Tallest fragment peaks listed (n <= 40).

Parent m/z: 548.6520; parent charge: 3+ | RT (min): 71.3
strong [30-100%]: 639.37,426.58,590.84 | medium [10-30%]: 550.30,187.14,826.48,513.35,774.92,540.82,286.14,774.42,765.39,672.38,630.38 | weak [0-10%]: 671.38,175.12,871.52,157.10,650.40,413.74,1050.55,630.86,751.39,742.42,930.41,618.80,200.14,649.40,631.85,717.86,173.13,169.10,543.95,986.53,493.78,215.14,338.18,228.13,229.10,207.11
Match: ISHVVLPVQPENALK (tentative, 60%); alternatively none of these (tentative, 40%)
Neutral mass: 1642.934 Da
Ion assignments: a2 (173.13) | b3 (338.18) | b6 (649.40) | y6 (671.38)

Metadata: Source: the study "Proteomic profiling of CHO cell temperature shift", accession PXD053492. Taxon: Cricetulus griseus. The sample: strain: CHO-K1 (monoclonal antibody producing); material: cells; medium: SFM-II; treatment: temperature shift to 31 °C. The digestion used trypsin. Precursors were fragmented using HCD; instrument: Orbitrap Eclipse.